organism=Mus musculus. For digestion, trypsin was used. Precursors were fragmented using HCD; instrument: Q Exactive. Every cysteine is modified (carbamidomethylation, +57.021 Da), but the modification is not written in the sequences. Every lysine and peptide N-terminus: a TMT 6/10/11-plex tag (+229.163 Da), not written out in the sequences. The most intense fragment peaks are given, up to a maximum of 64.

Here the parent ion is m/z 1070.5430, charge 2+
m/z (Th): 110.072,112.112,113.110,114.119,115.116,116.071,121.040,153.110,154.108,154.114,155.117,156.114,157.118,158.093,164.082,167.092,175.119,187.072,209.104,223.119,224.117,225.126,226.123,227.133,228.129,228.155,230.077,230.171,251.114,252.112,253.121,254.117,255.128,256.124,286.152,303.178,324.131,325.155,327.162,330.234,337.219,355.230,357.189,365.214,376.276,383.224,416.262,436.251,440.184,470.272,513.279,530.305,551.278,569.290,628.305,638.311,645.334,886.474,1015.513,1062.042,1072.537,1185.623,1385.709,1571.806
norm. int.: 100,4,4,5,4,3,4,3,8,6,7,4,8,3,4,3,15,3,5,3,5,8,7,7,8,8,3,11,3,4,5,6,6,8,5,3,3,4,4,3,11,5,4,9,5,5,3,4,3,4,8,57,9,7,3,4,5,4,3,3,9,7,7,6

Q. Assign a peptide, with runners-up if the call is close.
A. H(+15.99)ADSVAELGEQIDNLQR 90%

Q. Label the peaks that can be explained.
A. 110.072 -> imm. H; 158.093 -> y1-NH3+; 175.119 -> y1+; 187.072 -> internal-AD; 230.077 -> internal-DN; 230.171 -> cleaved tag; 286.152 -> y2-NH3+; 303.178 -> y2+; 355.230 -> a1+; 383.224 -> b1+; 416.262 -> y3+; 436.251 -> b2-H2O+; 513.279 -> y4-NH3+; 530.305 -> y4+; 551.278 -> b3-H2O+; 569.290 -> b3+; 628.305 -> y5-NH3+; 638.311 -> b4-H2O+; 645.334 -> y5+; 886.474 -> y7+; 1015.513 -> y8+; 1062.042 -> parent-NH3++; 1072.537 -> y9+; 1185.623 -> y10+; 1385.709 -> y12+; 1571.806 -> y14+

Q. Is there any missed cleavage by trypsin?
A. No.

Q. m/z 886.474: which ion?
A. m/z 886.474 represents y7+, namely the last 7 residues (QIDNLQR), charge 1+.

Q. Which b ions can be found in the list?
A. b1 and b3.

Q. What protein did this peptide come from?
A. Myosin-2 (Myh2, G3UW82), residues 1203 to 1219 (not unique: other genes encoding it, 5).